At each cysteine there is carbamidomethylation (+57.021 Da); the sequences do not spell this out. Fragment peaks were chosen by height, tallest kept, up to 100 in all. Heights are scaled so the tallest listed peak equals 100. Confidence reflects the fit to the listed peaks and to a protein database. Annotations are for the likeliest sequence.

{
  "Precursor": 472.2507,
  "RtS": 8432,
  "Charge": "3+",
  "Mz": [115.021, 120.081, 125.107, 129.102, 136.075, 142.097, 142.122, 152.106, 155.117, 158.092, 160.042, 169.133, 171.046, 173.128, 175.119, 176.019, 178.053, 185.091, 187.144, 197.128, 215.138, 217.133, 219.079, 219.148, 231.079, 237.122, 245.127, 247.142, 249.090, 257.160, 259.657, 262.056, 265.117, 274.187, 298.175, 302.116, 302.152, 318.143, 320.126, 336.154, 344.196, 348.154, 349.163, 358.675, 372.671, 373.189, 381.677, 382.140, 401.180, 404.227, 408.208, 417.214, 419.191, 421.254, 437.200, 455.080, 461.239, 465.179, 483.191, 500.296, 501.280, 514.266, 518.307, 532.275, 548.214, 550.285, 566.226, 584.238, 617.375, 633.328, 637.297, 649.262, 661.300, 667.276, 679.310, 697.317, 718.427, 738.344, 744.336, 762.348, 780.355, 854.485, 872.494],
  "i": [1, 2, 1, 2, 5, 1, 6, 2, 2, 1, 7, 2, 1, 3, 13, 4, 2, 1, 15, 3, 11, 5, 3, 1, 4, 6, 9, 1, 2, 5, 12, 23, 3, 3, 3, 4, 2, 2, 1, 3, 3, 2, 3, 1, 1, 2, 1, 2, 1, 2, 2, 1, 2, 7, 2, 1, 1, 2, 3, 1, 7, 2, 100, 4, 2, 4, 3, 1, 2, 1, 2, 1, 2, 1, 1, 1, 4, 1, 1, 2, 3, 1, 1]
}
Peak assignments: y1 (175.119); y2 (274.187); y3 (421.254); y4 (518.307); y4 2+ (259.657); y5 (617.375); y6 (718.427); b2 (215.138); b5 (550.285); b6 (697.317); y1-NH3 (158.092); y2-NH3 (257.160); y3-NH3 (404.227); y4-H2O (500.296); y4-NH3 (501.280); y8-CH4SO (872.494); b2-H2O (197.128); b3-H2O (298.175); b4-H2O (461.239); b5-H2O (532.275); b6-H2O (679.310); b7-H2O (780.355); a2 (187.144); int. PF-CO (217.133); int. AM[Oxidation] (219.079); int. FV-CO (219.148); int. M[Oxidation]T-H2O (231.079); int. TY-CO (237.122); int. PF (245.127); int. FV (247.142); int. M[Oxidation]T (249.090); int. TY (265.117); int. AM[Oxidation]T-H2O (302.116); int. TYA-H2O (318.143); int. AM[Oxidation]T (320.126); int. TYA (336.154); int. VPF (344.196); int. YAM[Oxidation] (382.140); int. TTYA (437.200); int. TYAM[Oxidation] (483.191); Imm-F (120.081); Imm-Y (136.075)
Peptide: LTTYAM[Oxidation]TVPFVR
Assignment confidence: near certain, 99%
Precursor mass error: -1.7 ppm | Matched intensity: 72% | Bonds covered: 8 of 11 | Protein match: Trifunctional enzyme subunit alpha, mitochondrial (Hadha, Q8BMS1) | Species: Mus musculus | Observed mass: 1413.730 Da

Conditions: Species in the dataset: Homo sapiens and Mus musculus. Sample details: material: heart; time: adult (90 days); extract: mitochondria-enriched protein extract. The peptides result from digestion with trypsin. Which instrument? Q Exactive.